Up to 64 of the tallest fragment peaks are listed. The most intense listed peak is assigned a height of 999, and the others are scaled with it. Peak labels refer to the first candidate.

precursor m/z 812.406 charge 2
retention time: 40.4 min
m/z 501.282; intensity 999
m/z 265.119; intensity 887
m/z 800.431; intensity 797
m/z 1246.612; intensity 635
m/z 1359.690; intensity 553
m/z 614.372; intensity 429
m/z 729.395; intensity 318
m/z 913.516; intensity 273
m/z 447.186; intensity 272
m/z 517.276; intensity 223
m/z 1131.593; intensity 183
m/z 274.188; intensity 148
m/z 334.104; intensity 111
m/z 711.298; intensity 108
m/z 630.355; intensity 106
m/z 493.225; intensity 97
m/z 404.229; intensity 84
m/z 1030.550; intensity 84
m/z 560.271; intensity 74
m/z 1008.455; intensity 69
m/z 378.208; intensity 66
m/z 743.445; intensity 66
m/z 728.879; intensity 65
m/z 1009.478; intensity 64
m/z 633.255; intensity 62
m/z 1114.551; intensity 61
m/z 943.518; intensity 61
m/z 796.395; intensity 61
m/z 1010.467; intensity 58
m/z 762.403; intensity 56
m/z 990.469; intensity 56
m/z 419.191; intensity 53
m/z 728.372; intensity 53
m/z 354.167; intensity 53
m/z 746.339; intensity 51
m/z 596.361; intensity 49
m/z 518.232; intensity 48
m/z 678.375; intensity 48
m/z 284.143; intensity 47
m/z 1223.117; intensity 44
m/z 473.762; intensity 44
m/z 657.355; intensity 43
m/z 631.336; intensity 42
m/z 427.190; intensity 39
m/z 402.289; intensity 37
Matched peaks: y4 at 501.28, b2 at 265.12, y7 at 800.43, y10 at 1246.61, y11 at 1359.69, y5 at 614.37, y6 at 729.40, y8 at 913.52, LDW(diox) internal at 447.19, y9 at 1131.59, DW(diox) internal at 334.10, b5 at 711.30, b4 at 493.23, y3 at 404.23, LDW(diox)I internal at 560.27, b3 at 378.21, y9-NH3 at 1114.55
Top candidate: TYLDW(diox)IADLPWAK (strong, 90%)
Chemical formula: C78H110N16O22
Explained intensity: 76%
Neutral mass: 1622.797 Da
Order not shown by the fragments: T1-Y2, W11-K13

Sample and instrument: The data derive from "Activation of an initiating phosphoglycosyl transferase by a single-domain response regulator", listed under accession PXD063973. The sample originates from Myxococcus xanthus DK 1622. The sample: strain: DK1622 background; material: cells. The proteins were cleaved with trypsin. Setup: Orbitrap Exploris 480, HCD.